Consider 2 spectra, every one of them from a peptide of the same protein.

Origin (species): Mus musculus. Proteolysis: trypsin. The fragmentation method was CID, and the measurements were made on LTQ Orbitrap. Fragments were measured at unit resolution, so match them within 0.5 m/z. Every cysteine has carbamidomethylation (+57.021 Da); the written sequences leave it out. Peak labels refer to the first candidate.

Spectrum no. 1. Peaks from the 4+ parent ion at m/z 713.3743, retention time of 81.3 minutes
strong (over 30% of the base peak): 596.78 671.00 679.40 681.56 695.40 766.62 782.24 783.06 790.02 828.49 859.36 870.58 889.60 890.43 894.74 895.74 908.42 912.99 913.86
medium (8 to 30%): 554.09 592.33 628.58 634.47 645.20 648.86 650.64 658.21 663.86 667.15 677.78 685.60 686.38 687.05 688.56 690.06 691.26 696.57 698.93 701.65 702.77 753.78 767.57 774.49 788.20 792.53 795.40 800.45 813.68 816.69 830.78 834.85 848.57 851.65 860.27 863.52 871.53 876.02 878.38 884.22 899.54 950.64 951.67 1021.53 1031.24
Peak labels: 554.09 is b12^2+ or b17^3+, 592.33 is y5, 671.00 is y20^3+, 679.40 is y6, 701.65 is y14^2+, 774.49 is y7-H2O, 782.24 is b16^2+, 792.53 is y7, 816.69 is y16^2+, 830.78 is b17^2+, 859.36 is b18^2+, 863.52 is y8, 870.58 is y27^3+, 894.74 is b19^2+, 908.42 is y28^3+, 950.64 is y9
Sequence: KIADALASAAGHLDDLPGALSALSDLHAH (prob. 99%)

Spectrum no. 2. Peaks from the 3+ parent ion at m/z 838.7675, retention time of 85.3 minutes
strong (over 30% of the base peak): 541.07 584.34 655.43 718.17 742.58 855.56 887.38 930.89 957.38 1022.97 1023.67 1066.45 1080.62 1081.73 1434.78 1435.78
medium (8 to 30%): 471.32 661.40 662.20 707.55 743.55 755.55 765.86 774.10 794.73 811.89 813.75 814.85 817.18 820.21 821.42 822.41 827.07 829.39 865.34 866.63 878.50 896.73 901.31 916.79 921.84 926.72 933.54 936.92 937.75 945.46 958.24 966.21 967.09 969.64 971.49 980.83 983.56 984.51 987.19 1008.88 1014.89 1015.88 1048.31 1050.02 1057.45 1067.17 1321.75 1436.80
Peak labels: 471.32 is y4, 541.07 is y11^2+, 584.34 is y5, 655.43 is y6, 661.40 is b14^2+, 718.17 is b15^2+, 742.58 is y7, 743.55 is y7 isotope, 855.56 is y8, 887.38 is b19^2+, 930.89 is b20^2+, 936.92 is y19^2+, 966.21 is b21^2+, 980.83 is y20^2+, 983.56 is y10, 984.51 is y10 isotope, 1022.97 is b22^2+, 1066.45 is b23^2+, 1080.62 is y11, 1081.73 is y11 isotope, 1321.75 is b14, 1434.78 is b15
Sequence: IADALASAAGHLDDLPGALSALSDLH (prob. 99%)

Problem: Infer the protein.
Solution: Alpha-globin (Hbat1, A8DUV1).

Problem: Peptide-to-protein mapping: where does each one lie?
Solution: KIADALASAAGHLDDLPGALSALSDLHAH (62-90), IADALASAAGHLDDLPGALSALSDLH (63-88).

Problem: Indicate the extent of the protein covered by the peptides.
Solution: covered=29; length=142 residues; coverage=20%